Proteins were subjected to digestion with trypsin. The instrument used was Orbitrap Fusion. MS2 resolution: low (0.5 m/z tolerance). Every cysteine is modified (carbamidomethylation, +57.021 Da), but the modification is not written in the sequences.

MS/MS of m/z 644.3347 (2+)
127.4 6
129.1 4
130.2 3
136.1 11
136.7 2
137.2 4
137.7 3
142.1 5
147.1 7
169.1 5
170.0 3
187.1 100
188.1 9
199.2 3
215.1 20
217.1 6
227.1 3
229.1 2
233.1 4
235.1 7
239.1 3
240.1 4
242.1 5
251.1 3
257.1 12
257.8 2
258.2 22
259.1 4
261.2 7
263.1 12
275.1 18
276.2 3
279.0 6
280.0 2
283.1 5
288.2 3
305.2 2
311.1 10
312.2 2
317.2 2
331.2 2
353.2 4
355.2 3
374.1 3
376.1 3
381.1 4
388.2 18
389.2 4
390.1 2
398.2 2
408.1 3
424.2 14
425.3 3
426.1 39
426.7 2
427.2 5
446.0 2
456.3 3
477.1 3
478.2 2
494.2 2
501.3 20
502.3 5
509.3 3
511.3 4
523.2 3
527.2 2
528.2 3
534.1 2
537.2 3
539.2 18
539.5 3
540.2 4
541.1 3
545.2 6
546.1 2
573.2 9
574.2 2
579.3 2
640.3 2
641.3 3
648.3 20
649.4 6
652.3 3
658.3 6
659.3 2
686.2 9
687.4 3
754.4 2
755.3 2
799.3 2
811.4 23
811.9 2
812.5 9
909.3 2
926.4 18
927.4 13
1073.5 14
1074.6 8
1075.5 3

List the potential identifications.
DVFDYFLIQK - near certain

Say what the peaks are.
y1-H2O: 129.1
Imm-Y: 136.1
y1: 147.1
a2: 187.1
b2: 215.1
y2-H2O: 257.1
y2-NH3: 258.2
y2: 275.1
y3: 388.2
y3 isotope: 389.2
b4: 477.1
y4: 501.3
y4 isotope: 502.3
b5: 640.3
y5: 648.3
y5 isotope: 649.4
y6: 811.4
y7: 926.4
y7 isotope: 927.4
y8: 1073.5
y8 isotope: 1074.6

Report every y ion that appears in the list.
y1, y2, y3, y4, y5, y6, y7 and y8.